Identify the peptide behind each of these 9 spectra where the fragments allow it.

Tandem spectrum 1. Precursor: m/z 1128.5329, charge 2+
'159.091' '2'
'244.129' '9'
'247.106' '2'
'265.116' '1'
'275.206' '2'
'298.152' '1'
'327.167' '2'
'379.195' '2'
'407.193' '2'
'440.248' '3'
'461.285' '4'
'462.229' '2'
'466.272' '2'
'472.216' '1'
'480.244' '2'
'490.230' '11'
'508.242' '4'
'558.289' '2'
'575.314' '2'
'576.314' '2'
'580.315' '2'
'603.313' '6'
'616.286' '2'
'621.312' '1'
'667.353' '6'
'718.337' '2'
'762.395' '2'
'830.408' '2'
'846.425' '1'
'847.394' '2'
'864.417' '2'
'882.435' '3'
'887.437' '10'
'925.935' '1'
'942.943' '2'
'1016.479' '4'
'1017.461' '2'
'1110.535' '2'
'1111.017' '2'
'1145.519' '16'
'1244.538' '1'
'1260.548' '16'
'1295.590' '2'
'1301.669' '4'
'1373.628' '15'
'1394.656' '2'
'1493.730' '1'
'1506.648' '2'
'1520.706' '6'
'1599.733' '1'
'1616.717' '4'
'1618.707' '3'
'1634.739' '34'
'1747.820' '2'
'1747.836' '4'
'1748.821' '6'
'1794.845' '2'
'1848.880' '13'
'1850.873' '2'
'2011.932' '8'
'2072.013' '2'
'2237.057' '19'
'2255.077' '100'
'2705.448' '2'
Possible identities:
#1 SGVYTINFLDEEGYSNYRK with an M+1 precursor: confident
PTMs: none
Share of listed intensity explained: 49%
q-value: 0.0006
Assigned peaks:
- y13, 1634.739
- y10, 1260.548
- y9, 1145.519
- y11, 1373.628
- y15, 1848.880
- b5-H2O, 490.230
- y7, 887.437
- b3, 244.129
- y16, 2011.932
- b6-H2O, 603.313
- y12, 1520.706
- y5, 667.353
- b5, 508.242
- y8, 1016.479
- y13-H2O, 1616.717
- y14, 1747.836
- b8, 882.435
- b10, 1110.535
- y6, 830.408
- b4, 407.193
- a5, 480.244
- b7-NH3, 718.337
- int. YT-H2O, 247.106
- b8-H2O, 864.417
- y4, 580.315
- a4, 379.195
- y3, 466.272
- int. YT, 265.116

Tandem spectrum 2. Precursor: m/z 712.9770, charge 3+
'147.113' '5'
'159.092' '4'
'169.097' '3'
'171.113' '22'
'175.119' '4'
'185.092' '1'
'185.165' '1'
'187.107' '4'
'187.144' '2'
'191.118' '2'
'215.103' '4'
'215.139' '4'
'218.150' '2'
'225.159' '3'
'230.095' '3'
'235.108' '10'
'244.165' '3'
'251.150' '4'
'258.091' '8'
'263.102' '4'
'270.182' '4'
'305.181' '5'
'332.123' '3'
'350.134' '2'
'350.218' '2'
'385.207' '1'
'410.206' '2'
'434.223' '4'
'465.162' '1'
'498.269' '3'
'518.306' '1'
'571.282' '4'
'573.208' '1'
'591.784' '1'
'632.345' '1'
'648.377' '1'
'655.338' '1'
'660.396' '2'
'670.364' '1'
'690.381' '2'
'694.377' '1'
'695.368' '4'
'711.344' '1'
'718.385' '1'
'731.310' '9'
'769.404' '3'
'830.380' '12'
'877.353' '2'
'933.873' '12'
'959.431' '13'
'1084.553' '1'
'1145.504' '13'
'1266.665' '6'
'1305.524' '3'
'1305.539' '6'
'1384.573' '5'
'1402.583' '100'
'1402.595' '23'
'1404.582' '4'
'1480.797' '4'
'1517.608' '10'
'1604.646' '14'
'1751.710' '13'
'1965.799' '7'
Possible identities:
#1 GIVDFSDPC(+57.02)WEVC(+57.02)HESAK with an M+1 precursor: confident
PTMs: carbamidomethylation on C9 and carbamidomethylation on C13
Share of listed intensity explained: 75%
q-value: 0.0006
Assigned peaks:
- y11, 1402.583
- b2, 171.113
- y13, 1604.646
- y9, 1145.504
- y14, 1751.710
- y8, 959.431
- y7, 830.380
- y15++, 933.873
- y12, 1517.608
- int. FS, 235.108
- y6, 731.310
- int. PC(+57.02), 258.091
- y16, 1965.799
- y10, 1305.539
- y3, 305.181
- y1, 147.113
- y11-H2O, 1384.573
- int. DF, 263.102
- W immonium, 159.092
- b3, 270.182
- int. VD-CO, 187.107
- y5, 571.282
- y4, 434.223
- int. VD, 215.103
- int. PC(+57.02)-CO, 230.095
- int. DFS-H2O, 332.123
- int. DFS, 350.134
- y2, 218.150
- b4, 385.207
- int. DFSD, 465.162
- int. PC(+57.02)WE, 573.208

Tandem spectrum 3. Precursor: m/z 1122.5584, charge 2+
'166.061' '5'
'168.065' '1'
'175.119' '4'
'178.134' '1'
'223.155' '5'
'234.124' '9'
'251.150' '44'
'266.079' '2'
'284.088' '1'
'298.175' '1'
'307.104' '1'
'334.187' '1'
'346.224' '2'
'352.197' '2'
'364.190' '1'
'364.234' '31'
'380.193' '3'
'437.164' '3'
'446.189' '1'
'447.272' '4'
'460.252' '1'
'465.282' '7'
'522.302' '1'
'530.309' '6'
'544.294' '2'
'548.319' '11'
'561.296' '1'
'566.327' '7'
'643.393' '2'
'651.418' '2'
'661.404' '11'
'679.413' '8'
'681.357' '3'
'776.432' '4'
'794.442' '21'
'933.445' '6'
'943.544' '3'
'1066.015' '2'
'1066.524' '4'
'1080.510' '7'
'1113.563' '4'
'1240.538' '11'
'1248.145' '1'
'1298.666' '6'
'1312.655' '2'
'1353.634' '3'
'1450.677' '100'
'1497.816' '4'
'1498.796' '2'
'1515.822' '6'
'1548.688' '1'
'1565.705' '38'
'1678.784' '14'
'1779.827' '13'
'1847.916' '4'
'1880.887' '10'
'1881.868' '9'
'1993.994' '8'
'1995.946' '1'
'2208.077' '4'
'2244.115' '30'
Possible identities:
#1 LHLTTIDPIC(+57.02)FGD(-18.01)AFTGVER: probable
PTMs: carbamidomethylation on C10 and dehydration on D13
Share of listed intensity explained: 81%
Assigned peaks:
- y13, 1450.677
- b2, 251.150
- y14, 1565.705
- b3, 364.234
- prec, 2244.115
- b7, 794.442
- y15, 1678.784
- y16, 1779.827
- y11, 1240.538
- b5-H2O, 548.319
- b6-H2O, 661.404
- y17, 1880.887
- b6, 679.413
- b4, 465.282
- b5, 566.327
- y10, 1080.510
- y9, 933.445
- a2, 223.155
- b4-H2O, 447.272
- prec-H2O++, 1113.563
- y19++ isotope, 1066.524
- b7-H2O, 776.432
- y1, 175.119
- y12, 1353.634
- a6, 651.418
- y19++, 1066.015
- b3-H2O, 346.224
- int. HLT, 352.197
- int. HLT-H2O, 334.187
- y14-NH3, 1548.688
- y5, 561.296
- y4, 460.252

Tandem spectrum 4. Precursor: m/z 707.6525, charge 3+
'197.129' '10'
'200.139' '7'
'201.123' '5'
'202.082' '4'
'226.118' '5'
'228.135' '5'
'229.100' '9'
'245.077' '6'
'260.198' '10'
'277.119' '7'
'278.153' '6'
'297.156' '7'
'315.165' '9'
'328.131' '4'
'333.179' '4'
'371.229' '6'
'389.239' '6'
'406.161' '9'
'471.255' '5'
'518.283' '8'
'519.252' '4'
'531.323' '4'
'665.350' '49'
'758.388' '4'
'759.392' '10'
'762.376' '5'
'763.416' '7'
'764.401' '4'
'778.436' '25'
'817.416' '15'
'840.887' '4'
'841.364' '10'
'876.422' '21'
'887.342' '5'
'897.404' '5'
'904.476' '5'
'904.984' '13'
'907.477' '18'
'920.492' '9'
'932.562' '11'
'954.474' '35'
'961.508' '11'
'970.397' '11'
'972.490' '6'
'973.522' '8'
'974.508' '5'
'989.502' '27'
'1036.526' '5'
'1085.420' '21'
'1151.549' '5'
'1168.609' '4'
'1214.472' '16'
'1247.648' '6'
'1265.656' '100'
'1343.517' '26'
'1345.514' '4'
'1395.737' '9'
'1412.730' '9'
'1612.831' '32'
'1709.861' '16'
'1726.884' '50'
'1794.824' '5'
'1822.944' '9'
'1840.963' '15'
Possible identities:
#1 C(+39.99)LANNREEDEEIFEELK: likely
Assigned peaks:
- y5, 665.350
- b11, 1343.517
- y6, 778.436
- b9, 1085.420
- y7, 907.477
- b10, 1214.472
- b8, 970.397
- b7, 841.364
- y2, 260.198
- a2, 229.100
- int. FEE, 406.161
- y4, 518.283
- y3, 389.239
- y3-H2O, 371.229
- y14++, 897.404
- y8, 1036.526
- y9, 1151.549
- b3, 328.131
- y5++, 333.179

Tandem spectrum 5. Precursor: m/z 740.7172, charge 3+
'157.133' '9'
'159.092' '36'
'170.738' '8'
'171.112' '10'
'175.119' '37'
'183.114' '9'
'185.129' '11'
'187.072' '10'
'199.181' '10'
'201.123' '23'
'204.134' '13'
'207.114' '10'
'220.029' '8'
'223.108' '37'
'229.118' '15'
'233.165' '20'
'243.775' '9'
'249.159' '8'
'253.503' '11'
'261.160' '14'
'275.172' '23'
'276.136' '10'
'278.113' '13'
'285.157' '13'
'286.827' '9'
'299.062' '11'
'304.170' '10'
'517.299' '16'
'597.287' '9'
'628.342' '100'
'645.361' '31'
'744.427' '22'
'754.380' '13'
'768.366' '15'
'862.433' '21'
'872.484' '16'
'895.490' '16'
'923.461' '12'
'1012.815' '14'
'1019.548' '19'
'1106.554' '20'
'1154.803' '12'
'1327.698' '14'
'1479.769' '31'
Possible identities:
#1 LFLN(+0.98)GPEIGEEFQVQLEAGK with an M+1 precursor: likely
#2 LFLNGPEIGEEFQVQLEAGK with an M+2 precursor: unlikely
Deamidation and a 13C precursor both add about 1 Da.
Assigned peaks (top candidate):
- y6-NH3, 628.342
- y6, 645.361
- y3, 275.172
- y7, 744.427
- a2, 233.165
- y9, 1019.548
- y5, 517.299
- y8, 872.484
- b2, 261.160
- b7-H2O, 754.380
- y2, 204.134
- y17++, 923.461

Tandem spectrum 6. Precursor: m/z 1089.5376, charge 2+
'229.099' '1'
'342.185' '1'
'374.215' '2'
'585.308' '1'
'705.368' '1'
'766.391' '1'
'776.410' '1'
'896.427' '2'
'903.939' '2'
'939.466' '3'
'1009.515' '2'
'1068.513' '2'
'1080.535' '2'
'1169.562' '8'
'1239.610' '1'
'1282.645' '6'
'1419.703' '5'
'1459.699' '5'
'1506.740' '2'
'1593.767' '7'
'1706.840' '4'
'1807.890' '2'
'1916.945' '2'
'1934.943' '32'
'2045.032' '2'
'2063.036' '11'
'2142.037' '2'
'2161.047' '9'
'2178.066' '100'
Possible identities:
#1 DKPMLSSHLTEYATMVAAGR: likely
Assigned peaks:
- prec, 2178.066
- y18, 1934.943
- y19, 2063.036
- y11, 1169.562
- y15, 1593.767
- y12, 1282.645
- y13, 1419.703
- y16, 1706.840
- y9, 939.466
- b9, 1009.515
- b8, 896.427
- y14, 1506.740
- y4, 374.215
- prec-H2O++, 1080.535
- y10, 1068.513
- y18-H2O, 1916.945
- y19-H2O, 2045.032
- y8, 776.410
- int. PM, 229.099
- b5, 585.308
- b11, 1239.610
- int. PML, 342.185
- y7, 705.368

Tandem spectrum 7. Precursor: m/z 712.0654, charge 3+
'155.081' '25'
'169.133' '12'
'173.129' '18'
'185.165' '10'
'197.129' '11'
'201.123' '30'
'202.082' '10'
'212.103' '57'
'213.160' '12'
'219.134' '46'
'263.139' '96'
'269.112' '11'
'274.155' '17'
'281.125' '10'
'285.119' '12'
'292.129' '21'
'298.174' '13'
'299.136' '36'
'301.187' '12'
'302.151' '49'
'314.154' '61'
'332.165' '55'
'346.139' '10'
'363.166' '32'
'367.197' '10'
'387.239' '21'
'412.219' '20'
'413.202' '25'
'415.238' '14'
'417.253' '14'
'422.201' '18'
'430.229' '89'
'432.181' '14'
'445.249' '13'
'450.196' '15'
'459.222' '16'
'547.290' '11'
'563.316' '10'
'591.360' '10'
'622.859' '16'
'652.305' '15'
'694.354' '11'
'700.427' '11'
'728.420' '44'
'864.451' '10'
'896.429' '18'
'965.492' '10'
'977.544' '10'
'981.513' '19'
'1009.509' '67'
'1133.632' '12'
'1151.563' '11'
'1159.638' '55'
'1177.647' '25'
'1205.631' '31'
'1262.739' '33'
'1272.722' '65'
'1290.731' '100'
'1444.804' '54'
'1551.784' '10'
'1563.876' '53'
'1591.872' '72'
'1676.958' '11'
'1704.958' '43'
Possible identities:
#1 VILHQHPPGPTIPGFLPNSL: probable
PTMs: none
Share of listed intensity explained: 52%
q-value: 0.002
Assigned peaks:
- b12, 1290.731
- y4, 430.229
- b15, 1591.872
- b12-H2O, 1272.722
- b11-H2O, 1159.638
- b14, 1444.804
- a15, 1563.876
- int. PGF, 302.151
- y2, 219.134
- b6, 728.420
- b16, 1704.958
- int. PNS, 299.136
- a12, 1262.739
- y2-H2O, 201.123
- y4-NH3, 413.202
- b11, 1177.647
- y4-H2O, 412.219
- b2, 213.160
- a6, 700.427
- a16, 1676.958
- b5, 591.360
- int. PNS-H2O, 281.125
- a2, 185.165
- int. PPGPTI, 563.316

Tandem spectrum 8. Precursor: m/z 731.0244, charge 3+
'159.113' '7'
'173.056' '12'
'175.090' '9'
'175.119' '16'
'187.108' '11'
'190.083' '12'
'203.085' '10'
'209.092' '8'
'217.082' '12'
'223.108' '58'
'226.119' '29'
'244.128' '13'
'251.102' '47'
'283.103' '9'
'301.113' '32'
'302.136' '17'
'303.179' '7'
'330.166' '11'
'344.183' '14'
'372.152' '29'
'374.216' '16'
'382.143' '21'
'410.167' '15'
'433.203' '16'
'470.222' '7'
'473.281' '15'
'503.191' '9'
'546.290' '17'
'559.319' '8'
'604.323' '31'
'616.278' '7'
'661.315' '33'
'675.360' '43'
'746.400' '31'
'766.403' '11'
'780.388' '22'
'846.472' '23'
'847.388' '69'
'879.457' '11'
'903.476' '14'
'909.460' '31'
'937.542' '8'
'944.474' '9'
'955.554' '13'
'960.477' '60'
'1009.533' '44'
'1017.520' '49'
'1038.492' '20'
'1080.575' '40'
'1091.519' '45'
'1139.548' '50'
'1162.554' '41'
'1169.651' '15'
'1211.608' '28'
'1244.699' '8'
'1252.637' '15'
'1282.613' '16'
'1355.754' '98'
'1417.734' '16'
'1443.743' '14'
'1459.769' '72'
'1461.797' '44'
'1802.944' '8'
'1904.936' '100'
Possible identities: unassigned

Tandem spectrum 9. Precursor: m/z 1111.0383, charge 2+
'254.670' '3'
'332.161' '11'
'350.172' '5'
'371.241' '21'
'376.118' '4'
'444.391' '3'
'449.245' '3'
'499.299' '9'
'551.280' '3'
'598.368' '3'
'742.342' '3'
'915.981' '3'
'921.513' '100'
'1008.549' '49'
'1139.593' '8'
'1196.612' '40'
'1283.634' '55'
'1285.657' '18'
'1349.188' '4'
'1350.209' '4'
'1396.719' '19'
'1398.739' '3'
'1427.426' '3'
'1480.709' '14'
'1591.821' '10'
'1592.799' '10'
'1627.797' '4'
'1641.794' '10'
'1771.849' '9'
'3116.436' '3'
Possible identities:
#1 YSVVMDEISGMSPPEVQPVR with an M+1 precursor: confident
PTMs: none
Share of listed intensity explained: 78%
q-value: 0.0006
Assigned peaks:
- y8, 921.513
- y12, 1283.634
- y9, 1008.549
- y11, 1196.612
- y3, 371.241
- y13, 1396.719
- b3-H2O, 332.161
- y4, 499.299
- y16, 1771.849
- y10, 1139.593
- b3, 350.172
- int. MDE, 376.118
- b4, 449.245
- y5, 598.368
- int. PPEVQ, 551.280

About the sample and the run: Sampled organism(s): Nematostella vectensis. Digestion enzyme: trypsin. The peptides were measured on Q Exactive. Fragments with a clear isotope pattern were recalculated as singly charged ions.